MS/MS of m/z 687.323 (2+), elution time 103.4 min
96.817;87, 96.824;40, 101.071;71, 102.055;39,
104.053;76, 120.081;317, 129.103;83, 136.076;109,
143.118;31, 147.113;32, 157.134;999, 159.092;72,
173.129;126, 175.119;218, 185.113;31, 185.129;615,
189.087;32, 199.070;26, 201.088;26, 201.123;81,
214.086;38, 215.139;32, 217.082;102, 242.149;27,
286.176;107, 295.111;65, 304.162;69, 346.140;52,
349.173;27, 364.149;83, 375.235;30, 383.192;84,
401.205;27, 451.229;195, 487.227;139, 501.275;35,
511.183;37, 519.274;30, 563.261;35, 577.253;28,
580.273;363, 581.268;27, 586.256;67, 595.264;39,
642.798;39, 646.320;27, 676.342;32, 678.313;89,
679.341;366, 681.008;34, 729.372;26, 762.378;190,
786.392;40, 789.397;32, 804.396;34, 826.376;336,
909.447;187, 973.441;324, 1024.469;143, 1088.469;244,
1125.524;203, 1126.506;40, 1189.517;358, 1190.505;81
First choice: ALTDFM[+15.9949]VEFER - high
PTMs: oxidation on M6
Chemical formula: C61H92N14O20S
Calculated mass: 1372.6333 Da
Share of listed intensity explained: 82%
Bond coverage: 9 of 10
Protein's organism: Escherichia coli
Precursor neutral mass: 1372.631 Da
Order taken from the database: A1-L2
Peaks accounted for: imm(E) at 102.055; imm(M) at 104.053; imm(F) at 120.081; a2 at 157.134; y1 at 175.119; b2 at 185.129; int TD-CO at 189.087; int TD-H2O at 199.070; int LT at 215.139; int TD at 217.082; b3 at 286.176; int FM[+15.9949] at 295.111; y2 at 304.162; int TDF-H2O at 346.140; int TDF at 364.149; b4-H2O at 383.192; b4 at 401.205; y3 at 451.229; y7^2+ at 487.227; int TDFM[+15.9949] at 511.183; y9-CH4SO^2+ at 563.261; y4 at 580.273; y9-H2O^2+ at 586.256; y9^2+ at 595.264; y10-H2O^2+ at 642.798; p-H2O^2+ at 678.313; y5 at 679.341; y6-CH4SO at 762.378; y6 at 826.376; y7-CH4SO at 909.447; y7 at 973.441; y8-CH4SO at 1024.469; y8 at 1088.469; y9-CH4SO at 1125.524; y9 at 1189.517

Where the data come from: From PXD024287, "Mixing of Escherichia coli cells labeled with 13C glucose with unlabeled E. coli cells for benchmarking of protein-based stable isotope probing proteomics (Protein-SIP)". The sample was obtained from Escherichia coli. Proteolysis was carried out with trypsin. Peptides were fragmented with HCD and the spectra were recorded on Q Exactive Plus.